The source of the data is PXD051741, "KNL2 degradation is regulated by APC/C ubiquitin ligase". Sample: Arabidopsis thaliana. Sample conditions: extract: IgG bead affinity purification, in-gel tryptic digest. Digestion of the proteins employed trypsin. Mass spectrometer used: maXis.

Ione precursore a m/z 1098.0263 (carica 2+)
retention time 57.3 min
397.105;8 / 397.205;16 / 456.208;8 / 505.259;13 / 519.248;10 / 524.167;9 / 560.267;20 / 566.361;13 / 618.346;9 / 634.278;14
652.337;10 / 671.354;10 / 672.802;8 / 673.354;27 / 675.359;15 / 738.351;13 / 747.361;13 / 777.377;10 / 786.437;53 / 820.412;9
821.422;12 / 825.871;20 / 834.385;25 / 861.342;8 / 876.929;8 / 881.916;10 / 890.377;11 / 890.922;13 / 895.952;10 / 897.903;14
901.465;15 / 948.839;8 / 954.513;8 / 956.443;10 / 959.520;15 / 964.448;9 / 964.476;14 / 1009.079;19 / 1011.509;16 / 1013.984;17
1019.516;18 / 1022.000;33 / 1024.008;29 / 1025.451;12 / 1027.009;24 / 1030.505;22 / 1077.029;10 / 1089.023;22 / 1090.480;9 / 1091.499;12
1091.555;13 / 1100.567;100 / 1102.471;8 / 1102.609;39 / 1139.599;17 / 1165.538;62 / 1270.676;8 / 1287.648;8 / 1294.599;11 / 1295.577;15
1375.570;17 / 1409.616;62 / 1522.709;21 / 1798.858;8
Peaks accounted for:
519.248	y4
634.278	y5
747.361	y6
1165.538	y10
1294.599	y11
1409.616	y12
1522.709	y13
1798.858	y15
1013.984	y17²⁺
397.205	b4
560.267	b5
673.354	b6
786.437	b7
901.465	b8
1030.505	b9
964.448	y8-NH3
890.922	y15-H2O²⁺
1089.023	p-H2O²⁺
First choice: PADIYLIDEPSAYLDSEQR, 0.99
Precursor error: -2.3 ppm
Bonds covered: 10 of 18
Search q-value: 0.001
Protein: ABC transporter E family member 2 (ABCE2, Q8LPJ4)
Order not shown by the fragments: P1-A2, D3-I4, P10-Y13, S16-R19